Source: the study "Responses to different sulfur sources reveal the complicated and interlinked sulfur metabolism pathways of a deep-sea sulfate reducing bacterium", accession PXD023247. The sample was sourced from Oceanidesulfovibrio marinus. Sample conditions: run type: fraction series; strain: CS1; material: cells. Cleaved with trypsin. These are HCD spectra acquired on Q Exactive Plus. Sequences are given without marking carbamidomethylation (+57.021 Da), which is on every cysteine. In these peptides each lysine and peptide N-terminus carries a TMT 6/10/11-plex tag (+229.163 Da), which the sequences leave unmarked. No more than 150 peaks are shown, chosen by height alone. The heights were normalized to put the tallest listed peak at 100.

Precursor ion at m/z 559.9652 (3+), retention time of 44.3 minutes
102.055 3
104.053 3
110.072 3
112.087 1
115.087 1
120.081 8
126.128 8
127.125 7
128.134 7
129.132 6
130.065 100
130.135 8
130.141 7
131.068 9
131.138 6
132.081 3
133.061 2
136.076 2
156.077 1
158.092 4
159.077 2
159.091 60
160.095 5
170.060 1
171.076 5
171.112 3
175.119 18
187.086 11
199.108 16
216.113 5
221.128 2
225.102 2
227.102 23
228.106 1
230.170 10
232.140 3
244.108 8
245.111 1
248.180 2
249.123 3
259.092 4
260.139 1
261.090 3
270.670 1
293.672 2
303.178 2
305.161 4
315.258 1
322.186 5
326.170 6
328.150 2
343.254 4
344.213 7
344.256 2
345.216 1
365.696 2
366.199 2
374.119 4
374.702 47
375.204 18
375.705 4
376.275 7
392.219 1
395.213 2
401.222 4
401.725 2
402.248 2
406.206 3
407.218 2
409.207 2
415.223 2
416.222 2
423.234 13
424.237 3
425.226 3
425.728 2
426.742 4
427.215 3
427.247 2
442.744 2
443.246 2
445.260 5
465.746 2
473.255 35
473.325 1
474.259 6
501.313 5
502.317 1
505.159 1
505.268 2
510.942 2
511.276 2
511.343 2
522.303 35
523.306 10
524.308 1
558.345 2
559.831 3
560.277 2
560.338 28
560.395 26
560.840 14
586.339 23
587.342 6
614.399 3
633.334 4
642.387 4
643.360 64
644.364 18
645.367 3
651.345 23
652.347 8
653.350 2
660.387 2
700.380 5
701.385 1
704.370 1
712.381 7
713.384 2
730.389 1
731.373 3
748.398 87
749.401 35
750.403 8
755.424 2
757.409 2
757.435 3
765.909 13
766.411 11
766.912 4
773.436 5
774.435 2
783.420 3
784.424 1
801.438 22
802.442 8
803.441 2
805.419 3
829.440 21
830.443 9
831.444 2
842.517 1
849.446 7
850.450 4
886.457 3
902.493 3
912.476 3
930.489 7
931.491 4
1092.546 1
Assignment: NELGWTPEVTFR
Reliability: 0.99
Could also be: nothing close
Chemical formula: C74[13C]4H117N18[15N]O22
Calculated monoisotopic mass: 1676.8725 Da
Explained intensity: 66%
Bonds covered: 11 of 11
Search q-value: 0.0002
Protein's organism: Oceanidesulfovibrio marinus
Stretches of unproven order: none
Fragment assignments: imm E = 102.055; imm R-NH3 = 112.087; imm F = 120.081; tag reporter = 126.128; tag reporter = 127.125; tag reporter = 128.134; tag reporter = 129.132; tag reporter = 130.135; tag reporter = 130.141; tag reporter = 131.138; y1-NH3 = 158.092; imm W = 159.091; imm W 13C = 160.095; internal-LG = 171.112; y1 = 175.119; internal-TP = 199.108; internal-GW-CO = 216.113; internal-TF-CO = 221.128; internal-PE = 227.102; internal-PE 13C = 228.106; tag ion = 230.170; internal-GW = 244.108; internal-GW 13C = 245.111; internal-TF = 249.123; y2-NH3 = 305.161; y2 = 322.186; internal-PEV = 326.170; internal-TPE = 328.150; b1 = 344.213; b1 13C = 345.216; y6-H2O^2+ = 365.696; y6^2+ = 374.702; y6^2+ 13C = 375.204; y6^2+ 13C2 = 375.705; y3-NH3 = 406.206; y7-H2O^2+ = 416.222; y3 = 423.234; y3 13C = 424.237; y7^2+ = 425.226; y7^2+ 13C = 425.728; internal-TPEV = 427.215; a2 = 445.260; b2 = 473.255; b2 13C = 474.259; y4 = 522.303; y4 13C = 523.306; y4 13C2 = 524.308; a3 = 558.345; b3 = 586.339; b3 13C = 587.342; y5-H2O = 633.334; b4 = 643.360; b4 13C = 644.364; b4 13C2 = 645.367; y5 = 651.345; y5 13C = 652.347; y5 13C2 = 653.350; y6-H2O = 730.389; y6-NH3 = 731.373; y6 = 748.398; y6 13C = 749.401; y6 13C2 = 750.403; b5 = 829.440; b5 13C = 830.443; b5 13C2 = 831.444; y7 = 849.446; y7 13C = 850.450; a6 = 902.493; b6-H2O = 912.476; b6 = 930.489; b6 13C = 931.491; y9 = 1092.546